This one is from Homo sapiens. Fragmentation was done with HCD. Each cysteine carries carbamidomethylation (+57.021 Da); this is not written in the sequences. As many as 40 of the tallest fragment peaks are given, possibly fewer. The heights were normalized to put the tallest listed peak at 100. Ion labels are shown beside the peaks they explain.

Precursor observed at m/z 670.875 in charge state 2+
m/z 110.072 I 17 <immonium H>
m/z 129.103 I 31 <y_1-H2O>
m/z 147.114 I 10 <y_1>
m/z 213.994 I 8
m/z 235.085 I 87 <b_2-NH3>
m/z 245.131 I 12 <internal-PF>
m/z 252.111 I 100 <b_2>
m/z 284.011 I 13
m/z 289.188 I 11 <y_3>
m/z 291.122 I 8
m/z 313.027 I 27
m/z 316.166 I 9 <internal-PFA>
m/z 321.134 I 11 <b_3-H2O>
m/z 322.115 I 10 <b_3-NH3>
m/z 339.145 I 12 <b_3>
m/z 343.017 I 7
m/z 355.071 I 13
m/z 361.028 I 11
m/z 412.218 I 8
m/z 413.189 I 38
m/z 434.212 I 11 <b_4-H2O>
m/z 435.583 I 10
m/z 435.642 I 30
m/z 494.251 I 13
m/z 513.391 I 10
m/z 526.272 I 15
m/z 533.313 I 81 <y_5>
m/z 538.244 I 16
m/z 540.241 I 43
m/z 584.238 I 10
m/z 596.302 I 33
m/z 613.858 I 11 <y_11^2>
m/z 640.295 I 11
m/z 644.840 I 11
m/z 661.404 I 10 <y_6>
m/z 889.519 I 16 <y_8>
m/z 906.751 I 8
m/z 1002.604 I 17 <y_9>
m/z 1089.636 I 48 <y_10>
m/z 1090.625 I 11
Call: NHSLVEKPFAAK
Reliability: 0.99
Modified residues: none | Elemental formula: C61H97N17O17 | Theoretical neutral mass: 1339.7248 Da | Share of listed intensity explained: 59% | Bond coverage: 8 of 11 | Protein's organism: Homo sapiens | Stretches of unproven order: V5-E6, P8-F9